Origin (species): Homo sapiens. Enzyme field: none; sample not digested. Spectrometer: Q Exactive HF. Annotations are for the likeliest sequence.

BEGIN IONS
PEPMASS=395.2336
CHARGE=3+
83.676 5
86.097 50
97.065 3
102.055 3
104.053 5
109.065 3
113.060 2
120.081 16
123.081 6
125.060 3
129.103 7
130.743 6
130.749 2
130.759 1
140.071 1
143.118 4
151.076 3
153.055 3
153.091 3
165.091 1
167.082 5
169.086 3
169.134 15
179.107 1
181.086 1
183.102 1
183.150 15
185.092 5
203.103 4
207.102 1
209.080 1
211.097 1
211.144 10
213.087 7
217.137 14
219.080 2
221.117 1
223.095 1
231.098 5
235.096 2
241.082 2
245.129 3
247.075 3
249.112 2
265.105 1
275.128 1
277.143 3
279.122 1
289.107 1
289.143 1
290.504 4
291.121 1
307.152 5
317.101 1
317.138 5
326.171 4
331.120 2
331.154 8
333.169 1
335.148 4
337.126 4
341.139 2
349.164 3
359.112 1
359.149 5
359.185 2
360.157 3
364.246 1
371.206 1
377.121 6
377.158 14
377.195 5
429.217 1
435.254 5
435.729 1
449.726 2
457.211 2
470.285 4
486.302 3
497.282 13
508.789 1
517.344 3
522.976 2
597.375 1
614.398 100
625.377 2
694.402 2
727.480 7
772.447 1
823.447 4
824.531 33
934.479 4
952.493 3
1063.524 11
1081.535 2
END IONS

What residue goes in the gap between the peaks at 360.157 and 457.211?
Difference 97.054, in line with proline (P) (residue mass 97.053).

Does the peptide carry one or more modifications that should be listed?
No modification to report.

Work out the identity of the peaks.
517.344 y(4)
614.398 y(5) +P
727.480 y(6) +L
364.246 y(6)++
824.531 y(7) +P
470.285 y(8)++ +D
245.129 b(2) +IM
360.157 b(3) +D
457.211 b(4) +P
129.103 y(1)-H2O
597.375 y(5)-NH3
217.137 a(2)
429.217 a(4)
183.150 int. PL-CO
185.092 int. DP-CO
211.144 int. PL
213.087 int. DP
219.080 int. MD-CO
247.075 int. MD
326.171 int. DPL
86.097 imm L/I
104.053 imm M

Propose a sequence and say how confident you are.
IMDPLPLRTK 99%

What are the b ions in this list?
b2, b3 and b4.

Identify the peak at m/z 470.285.
At m/z 470.285 the ion is y(8)++, which denotes the last 8 residues (DPLPLRTK), charge 2+.

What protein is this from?
Aryl hydrocarbon receptor (AHR, P35869), residues 423 to 432.

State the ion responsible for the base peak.
It is y(5) at m/z 614.398: the last 5 residues (PLRTK), charge 1+.